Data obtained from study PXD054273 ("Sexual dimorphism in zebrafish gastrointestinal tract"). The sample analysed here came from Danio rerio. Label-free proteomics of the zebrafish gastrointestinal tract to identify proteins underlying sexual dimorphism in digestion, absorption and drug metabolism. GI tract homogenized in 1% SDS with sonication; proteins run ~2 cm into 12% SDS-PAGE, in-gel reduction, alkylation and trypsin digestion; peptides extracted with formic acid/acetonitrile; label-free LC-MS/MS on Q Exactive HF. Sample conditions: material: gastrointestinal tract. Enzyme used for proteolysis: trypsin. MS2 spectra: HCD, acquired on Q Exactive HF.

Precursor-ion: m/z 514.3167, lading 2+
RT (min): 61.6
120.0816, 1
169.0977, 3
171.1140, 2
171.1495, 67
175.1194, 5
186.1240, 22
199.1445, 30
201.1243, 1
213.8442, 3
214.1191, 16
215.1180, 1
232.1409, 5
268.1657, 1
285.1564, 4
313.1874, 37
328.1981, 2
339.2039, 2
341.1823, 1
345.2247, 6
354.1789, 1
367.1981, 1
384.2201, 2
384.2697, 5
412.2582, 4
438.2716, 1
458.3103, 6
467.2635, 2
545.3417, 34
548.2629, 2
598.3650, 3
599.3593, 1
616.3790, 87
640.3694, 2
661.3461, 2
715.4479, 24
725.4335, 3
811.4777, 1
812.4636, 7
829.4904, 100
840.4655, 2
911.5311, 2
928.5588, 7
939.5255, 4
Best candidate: VVNVASILGR [99%]
Mods: none
Theoretical neutral mass: 1026.6186 Da
Bond coverage: 9 of 9
Protein's organism: Danio rerio
Residues whose order the peaks leave open: none
Marked peaks:
120.0816, 1 [?]
169.0977, 3 [?]
171.1140, 2 [internal-VA]
171.1495, 67 [a2]
175.1194, 5 [y1]
186.1240, 22 [internal-VN-CO]
199.1445, 30 [b2]
201.1243, 1 [internal-SI]
213.8442, 3 [?]
214.1191, 16 [internal-VN]
215.1180, 1 [?]
232.1409, 5 [y2]
268.1657, 1 [?]
285.1564, 4 [internal-NVA]
313.1874, 37 [b3]
328.1981, 2 [y3-NH3]
339.2039, 2 [?]
341.1823, 1 [?]
345.2247, 6 [y3]
354.1789, 1 [?]
367.1981, 1 [?]
384.2201, 2 [?]
384.2697, 5 [?]
412.2582, 4 [b4]
438.2716, 1 [?]
458.3103, 6 [y4]
467.2635, 2 [?]
545.3417, 34 [y5]
548.2629, 2 [?]
598.3650, 3 [y6-H2O]
599.3593, 1 [?]
616.3790, 87 [y6]
640.3694, 2 [?]
661.3461, 2 [?]
715.4479, 24 [y7]
725.4335, 3 [?]
811.4777, 1 [y8-H2O]
812.4636, 7 [y8-NH3]
829.4904, 100 [y8]
840.4655, 2 [?]
911.5311, 2 [y9-NH3]
928.5588, 7 [y9]
939.5255, 4 [?]